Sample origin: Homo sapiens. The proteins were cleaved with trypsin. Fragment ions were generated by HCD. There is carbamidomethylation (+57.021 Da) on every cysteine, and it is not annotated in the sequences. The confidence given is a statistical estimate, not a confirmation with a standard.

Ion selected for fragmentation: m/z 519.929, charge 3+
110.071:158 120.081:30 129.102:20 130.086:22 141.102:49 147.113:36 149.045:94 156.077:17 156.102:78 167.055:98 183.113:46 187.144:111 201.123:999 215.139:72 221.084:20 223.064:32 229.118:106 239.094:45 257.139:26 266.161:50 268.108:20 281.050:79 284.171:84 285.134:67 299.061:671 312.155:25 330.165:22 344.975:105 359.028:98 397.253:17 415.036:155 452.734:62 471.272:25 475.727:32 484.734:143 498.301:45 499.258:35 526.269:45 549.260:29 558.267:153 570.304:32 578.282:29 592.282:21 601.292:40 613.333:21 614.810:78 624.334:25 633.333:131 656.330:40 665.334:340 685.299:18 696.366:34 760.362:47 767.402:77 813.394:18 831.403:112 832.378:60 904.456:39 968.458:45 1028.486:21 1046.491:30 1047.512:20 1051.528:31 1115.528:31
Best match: DITLFHAM(+15.99)DTLHK
Confidence: 0.99
Protein match: Metastasis-associated protein MTA1 (MTA1, Q13330)
Residues: 248-260
Observed mass: 1556.765 Da
Fragment matches:
110.07,immonium H
120.08,immonium F
129.10,y1-H2O
130.09,y1-NH3
147.11,y1
187.14,internal-IT-CO
201.12,a2
215.14,internal-IT
229.12,b2
257.14,internal-FH-CO
266.16,y2-H2O
284.17,y2
285.13,internal-FH
312.16,b3-H2O
330.17,b3
397.25,y3
452.73,y8-CH4SO^2
475.73,y8-H2O^2
484.73,y8^2
498.30,y4
526.27,y9-CH4SO^2
549.26,y9-H2O^2
558.27,y9^2
613.33,y5
614.81,y10^2
633.33,y11-CH4SO^2
656.33,y11-H2O^2
665.33,y11^2
696.37,y6-CH4SO
760.36,y6
767.40,y7-CH4SO
813.39,y7-H2O
831.40,y7
904.46,y8-CH4SO
968.46,y8
1051.53,y9-CH4SO
1115.53,y9